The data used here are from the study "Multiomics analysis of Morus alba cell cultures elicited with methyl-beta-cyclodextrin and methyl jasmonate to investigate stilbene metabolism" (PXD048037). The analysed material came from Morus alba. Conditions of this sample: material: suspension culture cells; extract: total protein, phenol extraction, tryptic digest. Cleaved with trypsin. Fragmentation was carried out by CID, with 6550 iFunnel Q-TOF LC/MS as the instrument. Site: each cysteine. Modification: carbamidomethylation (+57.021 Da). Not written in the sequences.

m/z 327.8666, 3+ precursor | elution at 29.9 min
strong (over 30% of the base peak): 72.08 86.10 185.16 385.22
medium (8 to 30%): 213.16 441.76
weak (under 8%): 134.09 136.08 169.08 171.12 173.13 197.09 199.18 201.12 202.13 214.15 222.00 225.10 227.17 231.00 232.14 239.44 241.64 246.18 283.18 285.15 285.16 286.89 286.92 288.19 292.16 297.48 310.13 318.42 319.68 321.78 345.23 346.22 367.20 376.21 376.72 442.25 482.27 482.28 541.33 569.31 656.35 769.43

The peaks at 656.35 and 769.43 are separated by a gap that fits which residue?
With a residue mass of 113.08, leucine or isoleucine (L/I) matches the gap of 113.08.

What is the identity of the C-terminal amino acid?
Arginine (R)

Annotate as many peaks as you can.
232.14  y2+
345.23  y3+
482.28  y4+
241.64  y4++
569.31  y5+
285.16  y5++
656.35  y6+
769.43  y7+
385.22  y7++
441.76  y8++
213.16  b2+
185.16  a2+
225.10  internal-SH
227.17  internal-IL
72.08  imm(V)
86.10  imm(L/I)

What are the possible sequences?
VILSSHLGR (confident)

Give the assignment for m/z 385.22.
Peak at m/z 385.22, assigned y7++: the last 7 residues (LSSHLGR), charge 2+.

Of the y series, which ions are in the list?
y2, y3, y4, y5, y6, y7 and y8.

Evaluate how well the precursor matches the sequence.
By calculation the m/z is 327.8662, which means an error of +1.3 ppm.

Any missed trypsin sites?
There are none.